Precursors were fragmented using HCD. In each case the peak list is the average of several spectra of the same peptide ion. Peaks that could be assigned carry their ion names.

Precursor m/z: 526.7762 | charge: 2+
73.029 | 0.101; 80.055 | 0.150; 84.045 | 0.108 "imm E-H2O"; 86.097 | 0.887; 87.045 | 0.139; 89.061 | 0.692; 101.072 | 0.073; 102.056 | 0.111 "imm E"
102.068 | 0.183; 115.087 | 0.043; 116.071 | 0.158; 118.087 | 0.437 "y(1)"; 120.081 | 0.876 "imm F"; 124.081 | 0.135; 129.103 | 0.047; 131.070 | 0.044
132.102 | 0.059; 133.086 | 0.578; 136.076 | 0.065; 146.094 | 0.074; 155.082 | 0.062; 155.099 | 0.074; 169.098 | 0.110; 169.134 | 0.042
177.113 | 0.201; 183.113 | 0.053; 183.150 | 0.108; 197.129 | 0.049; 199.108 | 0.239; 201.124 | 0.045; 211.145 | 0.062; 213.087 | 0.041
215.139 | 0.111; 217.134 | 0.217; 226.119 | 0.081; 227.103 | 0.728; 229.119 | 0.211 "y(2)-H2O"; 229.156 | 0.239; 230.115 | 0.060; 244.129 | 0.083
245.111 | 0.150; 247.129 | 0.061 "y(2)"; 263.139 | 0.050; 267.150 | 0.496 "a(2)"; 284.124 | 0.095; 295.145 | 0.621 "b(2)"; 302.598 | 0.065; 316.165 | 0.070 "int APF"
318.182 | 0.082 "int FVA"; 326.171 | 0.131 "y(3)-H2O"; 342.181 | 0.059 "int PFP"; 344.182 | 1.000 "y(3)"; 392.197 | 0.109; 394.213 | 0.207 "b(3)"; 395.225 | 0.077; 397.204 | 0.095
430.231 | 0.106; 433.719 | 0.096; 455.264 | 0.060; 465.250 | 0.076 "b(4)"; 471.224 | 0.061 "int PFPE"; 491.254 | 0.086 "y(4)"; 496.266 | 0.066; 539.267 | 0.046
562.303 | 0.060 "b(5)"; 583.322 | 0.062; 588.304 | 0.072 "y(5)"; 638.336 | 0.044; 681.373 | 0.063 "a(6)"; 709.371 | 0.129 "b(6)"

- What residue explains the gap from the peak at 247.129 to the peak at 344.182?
  The gap amounts to 97.053; the matching residue is proline (P) at residue mass 97.053.

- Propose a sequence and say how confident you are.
  1. FFVAPFPEV: 0.99

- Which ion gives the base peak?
  The ion observed at m/z 344.182 is y(3). It represents the last 3 residues (PEV), charge 1+.

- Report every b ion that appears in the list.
  b2, b3, b4, b5 and b6.

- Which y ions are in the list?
  y1, y2, y3, y4 and y5.

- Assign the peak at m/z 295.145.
  m/z 295.145: b(2), the first 2 residues (FF), charge 1+.